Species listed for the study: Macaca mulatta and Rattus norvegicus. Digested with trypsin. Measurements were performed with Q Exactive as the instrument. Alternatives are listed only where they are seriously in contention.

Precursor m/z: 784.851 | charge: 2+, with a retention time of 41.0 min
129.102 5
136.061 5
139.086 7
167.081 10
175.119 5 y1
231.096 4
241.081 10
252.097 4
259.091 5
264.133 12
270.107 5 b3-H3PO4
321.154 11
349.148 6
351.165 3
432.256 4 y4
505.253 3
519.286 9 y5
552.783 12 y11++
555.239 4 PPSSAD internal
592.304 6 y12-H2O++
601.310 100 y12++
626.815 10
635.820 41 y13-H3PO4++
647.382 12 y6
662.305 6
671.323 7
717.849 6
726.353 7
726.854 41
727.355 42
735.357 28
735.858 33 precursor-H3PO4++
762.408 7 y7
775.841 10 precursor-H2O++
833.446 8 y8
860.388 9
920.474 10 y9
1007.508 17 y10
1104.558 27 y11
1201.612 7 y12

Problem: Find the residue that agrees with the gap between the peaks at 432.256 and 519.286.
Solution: They sit 87.030 apart, and that matches serine (S) (residue mass 87.032).

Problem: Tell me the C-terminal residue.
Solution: Arginine, R.

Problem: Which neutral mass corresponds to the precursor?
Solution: 1567.687 Da. Working: subtract the proton mass 1.00728 from the m/z, then multiply by 2.

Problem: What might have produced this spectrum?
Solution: EAS[Phospho]PPSSADKSGLSR 99%

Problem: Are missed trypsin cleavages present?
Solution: Yes, 1: after K10.

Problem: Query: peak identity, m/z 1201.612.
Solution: m/z 1201.612 is identified as y12, representing the last 12 residues (PPSSADKSGLSR), charge 1+.

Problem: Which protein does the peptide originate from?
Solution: Microtubule-associated protein 2 (Map2, P15146, Rattus norvegicus), residues 937 to 951.